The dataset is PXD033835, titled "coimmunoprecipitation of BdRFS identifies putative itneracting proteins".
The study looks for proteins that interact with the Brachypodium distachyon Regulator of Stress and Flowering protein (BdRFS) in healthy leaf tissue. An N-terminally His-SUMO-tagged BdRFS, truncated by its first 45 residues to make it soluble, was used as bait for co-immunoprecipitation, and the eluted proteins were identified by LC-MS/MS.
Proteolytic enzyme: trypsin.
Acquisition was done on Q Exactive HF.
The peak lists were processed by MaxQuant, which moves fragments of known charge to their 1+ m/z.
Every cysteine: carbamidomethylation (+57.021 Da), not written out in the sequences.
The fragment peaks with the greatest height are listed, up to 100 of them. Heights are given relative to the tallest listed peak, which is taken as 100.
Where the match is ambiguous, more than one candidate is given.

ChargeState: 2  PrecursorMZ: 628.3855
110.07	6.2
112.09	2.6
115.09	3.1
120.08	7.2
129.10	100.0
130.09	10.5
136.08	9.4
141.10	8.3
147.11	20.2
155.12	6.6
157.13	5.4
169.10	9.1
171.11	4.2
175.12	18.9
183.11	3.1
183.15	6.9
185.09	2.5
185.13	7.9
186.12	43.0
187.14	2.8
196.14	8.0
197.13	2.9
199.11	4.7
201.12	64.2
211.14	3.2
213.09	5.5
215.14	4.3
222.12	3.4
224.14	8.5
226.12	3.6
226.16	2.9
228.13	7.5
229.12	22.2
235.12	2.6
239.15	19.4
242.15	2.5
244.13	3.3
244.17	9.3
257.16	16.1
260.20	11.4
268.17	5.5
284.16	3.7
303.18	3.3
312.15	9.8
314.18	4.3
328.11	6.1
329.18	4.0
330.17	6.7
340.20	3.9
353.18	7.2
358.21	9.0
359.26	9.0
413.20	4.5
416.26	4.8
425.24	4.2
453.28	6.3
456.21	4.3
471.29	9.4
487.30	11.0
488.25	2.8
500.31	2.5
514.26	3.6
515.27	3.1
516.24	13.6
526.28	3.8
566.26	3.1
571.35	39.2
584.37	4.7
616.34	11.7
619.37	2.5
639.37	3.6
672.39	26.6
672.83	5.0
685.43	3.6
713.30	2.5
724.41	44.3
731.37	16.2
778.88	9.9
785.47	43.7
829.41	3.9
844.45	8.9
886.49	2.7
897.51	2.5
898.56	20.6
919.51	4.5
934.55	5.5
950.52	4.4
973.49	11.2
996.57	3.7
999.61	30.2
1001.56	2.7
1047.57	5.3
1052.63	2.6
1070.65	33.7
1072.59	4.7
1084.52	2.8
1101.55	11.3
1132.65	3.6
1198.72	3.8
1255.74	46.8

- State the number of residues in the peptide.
  Length: 12 residues.

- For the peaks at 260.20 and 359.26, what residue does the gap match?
  The interval measures 99.06 and matches valine (V), residue mass 99.07.

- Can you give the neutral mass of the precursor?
  The neutral mass is 1254.756 Da, from (m/z − 1.00728) × 2.

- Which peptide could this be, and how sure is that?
  GKATLLTPDVLK, 99%

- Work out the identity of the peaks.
  147.11 = y1, 260.20 = y2, 359.26 = y3, 571.35 = y5, 672.39 = y6, 785.47 = y7, 898.56 = y8, 999.61 = y9, 500.31 = y9^2, 1070.65 = y10, 186.12 = b2, 257.16 = b3, 358.21 = b4, 471.29 = b5, 584.37 = b6, 685.43 = b7, 897.51 = b9, 996.57 = b10, 129.10 = y1-18, 130.09 = y1-17, 1052.63 = y10-18, 169.10 = b2-17, 239.15 = b3-18, 340.20 = b4-18, 453.28 = b5-18, 312.15 = int PDV, 413.20 = int TPDV, 425.24 = int PDVL

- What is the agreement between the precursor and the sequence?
  By calculation the m/z is 628.3846, which means an error of +1.4 ppm.